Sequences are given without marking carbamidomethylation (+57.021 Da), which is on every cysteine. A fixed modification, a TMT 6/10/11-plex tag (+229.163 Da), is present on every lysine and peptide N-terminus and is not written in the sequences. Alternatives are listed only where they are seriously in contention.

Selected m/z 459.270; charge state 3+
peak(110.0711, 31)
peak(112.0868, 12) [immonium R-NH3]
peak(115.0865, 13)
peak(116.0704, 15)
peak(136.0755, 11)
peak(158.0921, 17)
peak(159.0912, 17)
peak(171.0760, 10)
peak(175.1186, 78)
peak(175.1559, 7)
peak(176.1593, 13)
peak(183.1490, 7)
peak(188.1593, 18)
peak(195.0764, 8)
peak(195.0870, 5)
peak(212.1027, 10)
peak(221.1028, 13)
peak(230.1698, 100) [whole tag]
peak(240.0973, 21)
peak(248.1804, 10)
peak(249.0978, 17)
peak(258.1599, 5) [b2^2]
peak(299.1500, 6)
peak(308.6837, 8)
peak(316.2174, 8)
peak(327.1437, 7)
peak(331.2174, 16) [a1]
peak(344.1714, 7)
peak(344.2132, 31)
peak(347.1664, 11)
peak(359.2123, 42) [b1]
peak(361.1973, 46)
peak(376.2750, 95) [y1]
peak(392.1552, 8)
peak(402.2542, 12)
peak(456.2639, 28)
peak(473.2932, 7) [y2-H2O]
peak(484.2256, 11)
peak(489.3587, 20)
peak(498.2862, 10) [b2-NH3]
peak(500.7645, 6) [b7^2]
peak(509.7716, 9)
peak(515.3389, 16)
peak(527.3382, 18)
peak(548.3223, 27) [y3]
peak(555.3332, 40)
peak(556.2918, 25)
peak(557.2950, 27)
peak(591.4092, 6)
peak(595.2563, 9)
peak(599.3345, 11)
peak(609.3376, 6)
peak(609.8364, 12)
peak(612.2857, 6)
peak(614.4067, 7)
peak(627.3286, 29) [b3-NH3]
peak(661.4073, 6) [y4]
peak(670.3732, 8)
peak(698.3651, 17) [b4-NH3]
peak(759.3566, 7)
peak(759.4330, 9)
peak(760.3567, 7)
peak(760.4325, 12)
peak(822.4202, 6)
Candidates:
* EREALGDK (0.95)
Theoretical neutral mass: 1374.7873 Da
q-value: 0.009
Organism: Homo sapiens
Precursor neutral mass: 1374.788 Da
Residues whose order the peaks leave open: E3-A4, G6-D7
Likely co-fragmented peptide: EPVPLQHGDR [z=3] - y1 175.1186, y3 347.1664, b2 456.2639, y4 484.2256, b3 555.3332, y5 612.2857, y7 822.4202

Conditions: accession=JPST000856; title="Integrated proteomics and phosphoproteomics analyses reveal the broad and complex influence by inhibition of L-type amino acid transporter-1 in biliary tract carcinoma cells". organism=Homo sapiens. The sample: strain: KKU-100; material: biliary tract cancer cells; extract: whole proteome. The peptides come from proteins digested with trypsin. Mass spectrometer: Q Exactive.